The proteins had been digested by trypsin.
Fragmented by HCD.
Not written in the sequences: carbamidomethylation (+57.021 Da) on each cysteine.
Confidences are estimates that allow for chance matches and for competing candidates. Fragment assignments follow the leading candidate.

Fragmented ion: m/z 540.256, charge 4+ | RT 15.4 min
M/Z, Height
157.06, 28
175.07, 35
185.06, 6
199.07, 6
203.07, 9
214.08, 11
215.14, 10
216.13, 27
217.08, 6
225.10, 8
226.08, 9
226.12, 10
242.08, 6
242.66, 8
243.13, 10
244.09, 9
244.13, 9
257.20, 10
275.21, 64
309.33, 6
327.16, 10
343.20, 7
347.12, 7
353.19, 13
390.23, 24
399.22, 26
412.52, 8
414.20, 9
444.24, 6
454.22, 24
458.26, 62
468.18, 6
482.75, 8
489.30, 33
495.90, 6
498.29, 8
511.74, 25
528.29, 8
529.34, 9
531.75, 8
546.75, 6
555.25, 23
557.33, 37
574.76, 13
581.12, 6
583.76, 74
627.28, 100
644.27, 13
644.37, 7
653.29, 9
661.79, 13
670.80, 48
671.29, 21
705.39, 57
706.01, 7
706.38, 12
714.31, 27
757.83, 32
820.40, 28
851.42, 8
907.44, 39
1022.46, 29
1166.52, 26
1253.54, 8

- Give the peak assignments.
  - 157.06: internal-SS-H2O
- 175.07: internal-SS
- 185.06: internal-SD-H2O
- 199.07: internal-SE-H2O
- 203.07: internal-SD
- 215.14: internal-EL-CO
- 216.13: b2
- 217.08: internal-SE
- 243.13: internal-EL
- 244.13: internal-DK
- 257.20: y2-H2O
- 275.21: y2
- 327.16: b3-H2O
- 343.20: internal-VDK
- 347.12: internal-SGSD
- 353.19: y6^2
- 390.23: y3
- 454.22: y8^2
- 458.26: b4
- 489.30: y4
- 511.74: y9^2
- 529.34: a5
- 555.25: y10^2
- 557.33: b5
- 574.76: y11-H2O^2
- 583.76: y11^2
- 627.28: y12^2
- 661.79: y13-H2O^2
- 670.80: y13^2
- 714.31: y14^2
- 757.83: y15^2
- 820.40: y7
- 907.44: y8
- 1022.46: y9
- 1166.52: y11
- 1253.54: y12

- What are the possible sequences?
  SKELVSSSSSGSDSDSEVDKK 99%

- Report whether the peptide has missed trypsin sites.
  Total missed: 2 (after K2 and K20).